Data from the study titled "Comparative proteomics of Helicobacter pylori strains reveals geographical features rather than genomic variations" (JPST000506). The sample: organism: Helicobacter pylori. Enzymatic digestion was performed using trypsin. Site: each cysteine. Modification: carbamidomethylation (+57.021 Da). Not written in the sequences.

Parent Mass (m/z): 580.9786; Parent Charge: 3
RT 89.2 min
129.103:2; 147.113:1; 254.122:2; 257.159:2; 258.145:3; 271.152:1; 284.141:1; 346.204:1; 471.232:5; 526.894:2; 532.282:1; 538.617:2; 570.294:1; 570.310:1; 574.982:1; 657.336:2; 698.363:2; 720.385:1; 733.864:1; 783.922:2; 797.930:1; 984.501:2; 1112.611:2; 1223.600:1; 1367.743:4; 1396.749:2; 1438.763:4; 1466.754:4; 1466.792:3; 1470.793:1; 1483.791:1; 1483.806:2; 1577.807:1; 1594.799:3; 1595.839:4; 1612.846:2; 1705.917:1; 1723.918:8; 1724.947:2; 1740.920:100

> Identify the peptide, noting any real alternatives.
  NRAEVSGGGRKPWAQK | 99%

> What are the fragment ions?
129.103 (y1-H2O); 147.113 (y1); 254.122 (b2-NH3); 257.159 (y2-H2O); 258.145 (y2-NH3); 271.152 (b2); 346.204 (y3); 471.232 (b4); 532.282 (y4); 570.294 (b5); 574.982 (prec-H2O 3+); 657.336 (b6); 698.363 (b13 2+); 984.501 (b10); 1112.611 (b11); 1438.763 (a14); 1466.754 (b14); 1470.793 (y14); 1577.807 (b15-NH3); 1594.799 (b15); 1740.920 (prec)

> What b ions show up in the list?
b2, b4, b5, b6, b10, b11, b13, b14 and b15.

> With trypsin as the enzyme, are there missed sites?
Missed after R2 and R10; count 2.

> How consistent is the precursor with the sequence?
From the calculated m/z, 580.9799, an error of -2.3 ppm follows.

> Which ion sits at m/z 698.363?
The ion b13 2+ accounts for m/z 698.363: the first 13 residues (NRAEVSGGGRKPW), charge 2+.